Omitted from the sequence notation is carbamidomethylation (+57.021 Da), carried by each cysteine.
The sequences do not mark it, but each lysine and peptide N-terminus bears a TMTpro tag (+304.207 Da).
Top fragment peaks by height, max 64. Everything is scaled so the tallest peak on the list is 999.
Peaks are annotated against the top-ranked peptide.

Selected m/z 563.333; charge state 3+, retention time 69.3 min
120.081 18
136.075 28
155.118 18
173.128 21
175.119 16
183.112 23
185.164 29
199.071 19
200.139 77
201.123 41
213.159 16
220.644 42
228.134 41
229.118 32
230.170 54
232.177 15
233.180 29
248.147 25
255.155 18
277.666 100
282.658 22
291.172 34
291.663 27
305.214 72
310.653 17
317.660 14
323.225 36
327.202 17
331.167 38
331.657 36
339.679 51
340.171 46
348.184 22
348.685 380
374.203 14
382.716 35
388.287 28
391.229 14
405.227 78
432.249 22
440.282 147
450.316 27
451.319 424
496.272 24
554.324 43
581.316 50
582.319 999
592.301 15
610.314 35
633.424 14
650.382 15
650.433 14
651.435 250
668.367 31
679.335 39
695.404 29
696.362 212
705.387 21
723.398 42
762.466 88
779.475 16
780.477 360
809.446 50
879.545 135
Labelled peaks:
m/z 451.319: y1 +K
m/z 651.435: y3 +SL
m/z 780.477: y4 +E
m/z 879.545: y5 +V
m/z 582.319: b2 +NY
m/z 696.362: b3 +N
m/z 809.446: b4 +L
m/z 633.424: y3-18
m/z 762.466: y4-18
m/z 679.335: b3-17
m/z 554.324: a2
m/z 668.367: a3
m/z 173.128: internal SL-28
m/z 183.112: internal SL-18
m/z 185.164: internal LV-28
m/z 200.139: internal NL-28
m/z 201.123: internal SL
m/z 213.159: internal LV
m/z 228.134: internal NL
m/z 229.118: internal VE
m/z 327.202: internal NLV
m/z 136.075: imm Y
m/z 305.214: cleaved tag
Top hit: NYNLVESLK [99%]
Chemical formula: C64[13C]14H128N14[15N]4O22
Explained intensity: 64%
Backbone bonds with an ion: 6 of 8
Protein match: Heparin cofactor 2 (SERPIND1, P05546)
Protein's organism: Homo sapiens
Measured neutral mass: 1686.977 Da
Order not fixed by the main ion series: N1-Y2, S7-L8

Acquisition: The material is from Homo sapiens. Digestion was done with trypsin. These are HCD spectra acquired on Orbitrap Exploris 480.